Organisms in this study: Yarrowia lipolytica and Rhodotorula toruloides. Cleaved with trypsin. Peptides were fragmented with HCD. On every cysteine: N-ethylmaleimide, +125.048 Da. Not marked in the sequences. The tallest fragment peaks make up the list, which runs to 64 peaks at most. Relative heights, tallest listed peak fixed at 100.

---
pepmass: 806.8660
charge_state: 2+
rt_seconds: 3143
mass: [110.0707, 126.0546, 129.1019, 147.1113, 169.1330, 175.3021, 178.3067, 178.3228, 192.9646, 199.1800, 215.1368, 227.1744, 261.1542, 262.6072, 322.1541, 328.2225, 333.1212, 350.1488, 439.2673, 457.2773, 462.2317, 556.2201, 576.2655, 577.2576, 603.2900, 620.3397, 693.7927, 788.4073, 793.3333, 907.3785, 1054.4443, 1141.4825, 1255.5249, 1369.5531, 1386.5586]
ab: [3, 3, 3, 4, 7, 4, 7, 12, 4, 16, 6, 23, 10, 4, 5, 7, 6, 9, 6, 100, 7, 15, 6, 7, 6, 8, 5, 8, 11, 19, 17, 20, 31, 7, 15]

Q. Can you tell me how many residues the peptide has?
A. The peptide is 14 residues long.

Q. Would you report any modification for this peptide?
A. Modifications to report: none.

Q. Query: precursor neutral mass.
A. Neutral mass = 2 × (m/z − 1.00728) = 1611.717 Da.

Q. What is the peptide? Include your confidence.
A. {"ILMNSFNTDDDTAR": "99%"}

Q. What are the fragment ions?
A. 199.1800 (a2) | 227.1744 (b2) | 333.1212 (MNS internal) | 462.2317 (y4) | 577.2576 (y5) | 693.7927 (y12^2) | 793.3333 (y7) | 907.3785 (y8) | 1054.4443 (y9) | 1141.4825 (y10) | 1255.5249 (y11) | 1386.5586 (y12)

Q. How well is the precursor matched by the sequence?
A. The m/z should be 806.8672 in theory, so the error is -1.5 ppm.

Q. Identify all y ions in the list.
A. y4, y5, y7, y8, y9, y10, y11 and y12.

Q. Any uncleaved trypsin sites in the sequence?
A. Zero missed sites.